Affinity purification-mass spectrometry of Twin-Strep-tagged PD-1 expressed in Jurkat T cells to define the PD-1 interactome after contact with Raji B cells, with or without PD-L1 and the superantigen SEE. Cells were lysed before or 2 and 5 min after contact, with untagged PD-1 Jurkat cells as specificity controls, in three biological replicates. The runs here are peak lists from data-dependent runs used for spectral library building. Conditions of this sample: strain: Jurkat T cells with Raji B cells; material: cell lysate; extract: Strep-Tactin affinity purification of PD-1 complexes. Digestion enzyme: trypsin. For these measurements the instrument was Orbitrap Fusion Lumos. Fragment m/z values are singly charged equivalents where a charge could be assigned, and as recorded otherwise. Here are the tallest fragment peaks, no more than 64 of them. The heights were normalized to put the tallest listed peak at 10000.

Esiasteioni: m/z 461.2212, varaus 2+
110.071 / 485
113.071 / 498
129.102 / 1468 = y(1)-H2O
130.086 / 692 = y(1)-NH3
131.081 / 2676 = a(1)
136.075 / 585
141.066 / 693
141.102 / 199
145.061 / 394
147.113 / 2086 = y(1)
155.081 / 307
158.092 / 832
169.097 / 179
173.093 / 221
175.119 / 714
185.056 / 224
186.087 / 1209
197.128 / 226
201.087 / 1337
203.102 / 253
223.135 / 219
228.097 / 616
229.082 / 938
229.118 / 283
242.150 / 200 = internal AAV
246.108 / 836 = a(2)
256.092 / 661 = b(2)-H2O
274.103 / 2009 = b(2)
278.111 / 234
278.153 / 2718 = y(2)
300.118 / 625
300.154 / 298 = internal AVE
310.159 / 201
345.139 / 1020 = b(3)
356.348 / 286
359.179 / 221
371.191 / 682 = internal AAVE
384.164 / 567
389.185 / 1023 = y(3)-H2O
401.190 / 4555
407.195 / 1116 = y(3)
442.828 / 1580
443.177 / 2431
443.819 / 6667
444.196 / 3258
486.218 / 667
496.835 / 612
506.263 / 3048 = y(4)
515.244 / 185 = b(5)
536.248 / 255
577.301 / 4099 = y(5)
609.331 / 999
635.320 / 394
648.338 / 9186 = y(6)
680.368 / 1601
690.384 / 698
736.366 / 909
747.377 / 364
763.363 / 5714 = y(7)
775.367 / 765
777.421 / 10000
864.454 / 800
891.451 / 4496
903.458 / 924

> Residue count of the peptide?
Number of residues: 8.

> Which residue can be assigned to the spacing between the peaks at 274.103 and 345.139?
The residue mass of alanine (A) is 71.037, which matches the gap of 71.036.

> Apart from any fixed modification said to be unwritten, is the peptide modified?
Yes. To be listed: carbamidomethylation on the N-terminus.

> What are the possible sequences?
(+57.02)-TDAAVEMK
P(correct): 85%
Competing matches: anything else, probability 15%